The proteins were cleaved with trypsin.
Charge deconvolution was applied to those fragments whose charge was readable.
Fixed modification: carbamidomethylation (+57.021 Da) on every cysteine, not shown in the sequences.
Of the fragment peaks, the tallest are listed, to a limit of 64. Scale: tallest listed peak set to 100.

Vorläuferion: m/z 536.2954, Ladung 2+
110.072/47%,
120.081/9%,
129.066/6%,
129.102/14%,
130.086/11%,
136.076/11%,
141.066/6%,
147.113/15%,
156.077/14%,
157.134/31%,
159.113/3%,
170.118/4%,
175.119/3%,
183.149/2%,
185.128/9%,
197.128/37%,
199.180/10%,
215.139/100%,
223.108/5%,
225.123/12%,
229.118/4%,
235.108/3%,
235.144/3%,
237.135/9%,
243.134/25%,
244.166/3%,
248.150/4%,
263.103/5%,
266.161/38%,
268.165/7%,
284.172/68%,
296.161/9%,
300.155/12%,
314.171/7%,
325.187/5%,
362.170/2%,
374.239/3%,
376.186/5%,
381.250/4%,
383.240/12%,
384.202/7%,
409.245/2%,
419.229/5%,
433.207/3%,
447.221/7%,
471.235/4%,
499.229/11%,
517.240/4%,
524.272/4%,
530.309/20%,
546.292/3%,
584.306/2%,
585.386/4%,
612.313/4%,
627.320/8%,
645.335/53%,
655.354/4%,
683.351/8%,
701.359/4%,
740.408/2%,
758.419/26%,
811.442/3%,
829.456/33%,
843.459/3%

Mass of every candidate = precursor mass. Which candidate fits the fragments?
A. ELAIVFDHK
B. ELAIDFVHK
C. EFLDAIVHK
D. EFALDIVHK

The answer is B. b and y ions matched in the spectrum: 7 for A, 9 for B, 3 for C and 3 for D.

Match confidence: 0.99
Labelled peaks: 110.072 [imm. H] | 120.081 [imm. F] | 129.102 [y1-H2O] | 130.086 [y1-NH3] | 147.113 [y1] | 157.134 [internal LA-CO] | 185.128 [internal LA] | 215.139 [a2] | 225.123 [b2-H2O] | 229.118 [internal ID] | 235.108 [internal DF-CO] | 237.135 [internal VH] | 243.134 [b2] | 263.103 [internal DF] | 266.161 [y2-H2O] | 284.172 [y2] | 296.161 [b3-H2O] | 300.155 [internal AID] | 314.171 [b3] | 362.170 [internal DFV] | 376.186 [internal IDF] | 383.240 [y3] | 384.202 [internal FVH] | 409.245 [b4-H2O] | 447.221 [internal AIDF] | 499.229 [internal DFVH] | 524.272 [b5-H2O] | 530.309 [y4] | 627.320 [y5-H2O] | 645.335 [y5] | 740.408 [y6-H2O] | 758.419 [y6] | 811.442 [y7-H2O] | 829.456 [y7]